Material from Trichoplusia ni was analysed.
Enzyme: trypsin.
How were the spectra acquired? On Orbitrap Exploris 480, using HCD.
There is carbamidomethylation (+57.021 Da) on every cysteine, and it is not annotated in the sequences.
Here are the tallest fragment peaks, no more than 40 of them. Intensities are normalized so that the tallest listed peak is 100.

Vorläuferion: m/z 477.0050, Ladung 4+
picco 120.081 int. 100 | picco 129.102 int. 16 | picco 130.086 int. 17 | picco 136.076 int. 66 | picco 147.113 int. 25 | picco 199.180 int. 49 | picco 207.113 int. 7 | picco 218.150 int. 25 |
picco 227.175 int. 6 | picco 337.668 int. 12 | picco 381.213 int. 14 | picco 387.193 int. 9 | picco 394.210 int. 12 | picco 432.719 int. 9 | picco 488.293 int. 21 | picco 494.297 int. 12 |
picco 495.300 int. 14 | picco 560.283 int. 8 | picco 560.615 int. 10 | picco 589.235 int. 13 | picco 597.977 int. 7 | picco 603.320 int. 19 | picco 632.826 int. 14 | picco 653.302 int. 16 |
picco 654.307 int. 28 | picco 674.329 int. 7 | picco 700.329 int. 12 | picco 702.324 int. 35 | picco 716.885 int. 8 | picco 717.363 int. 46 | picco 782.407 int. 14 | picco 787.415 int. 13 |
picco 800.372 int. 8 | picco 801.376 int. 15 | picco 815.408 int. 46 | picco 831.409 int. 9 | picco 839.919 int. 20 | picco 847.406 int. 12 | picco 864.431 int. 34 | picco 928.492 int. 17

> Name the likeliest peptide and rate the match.
LLDMARDLLFNDNRAK [almost certain]

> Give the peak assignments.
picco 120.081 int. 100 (imm(F)) | picco 129.102 int. 16 (y_1-H2O) | picco 130.086 int. 17 (y_1-NH3) | picco 136.076 int. 66 (?) | picco 147.113 int. 25 (y_1) | picco 199.180 int. 49 (a_2) | picco 207.113 int. 7 (?) | picco 218.150 int. 25 (y_2) |
picco 227.175 int. 6 (b_2) | picco 337.668 int. 12 (?) | picco 381.213 int. 14 (?) | picco 387.193 int. 9 (?) | picco 394.210 int. 12 (?) | picco 432.719 int. 9 (y_7²⁺) | picco 488.293 int. 21 (y_4) | picco 494.297 int. 12 (?) |
picco 495.300 int. 14 (?) | picco 560.283 int. 8 (y_14³⁺) | picco 560.615 int. 10 (y_14³⁺+i) | picco 589.235 int. 13 (?) | picco 597.977 int. 7 (y_15³⁺) | picco 603.320 int. 19 (y_5) | picco 632.826 int. 14 (?) | picco 653.302 int. 16 (?) |
picco 654.307 int. 28 (?) | picco 674.329 int. 7 (?) | picco 700.329 int. 12 (?) | picco 702.324 int. 35 (?) | picco 716.885 int. 8 (y_12²⁺) | picco 717.363 int. 46 (y_6) | picco 782.407 int. 14 (y_13²⁺) | picco 787.415 int. 13 (a_7) |
picco 800.372 int. 8 (?) | picco 801.376 int. 15 (?) | picco 815.408 int. 46 (b_7) | picco 831.409 int. 9 (y_14-NH3²⁺) | picco 839.919 int. 20 (y_14²⁺) | picco 847.406 int. 12 (y_7-NH3) | picco 864.431 int. 34 (y_7) | picco 928.492 int. 17 (b_8)

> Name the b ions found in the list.
b2, b7 and b8.

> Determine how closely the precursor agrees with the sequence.
Theoretical m/z 477.0057; mass error -1.5 ppm.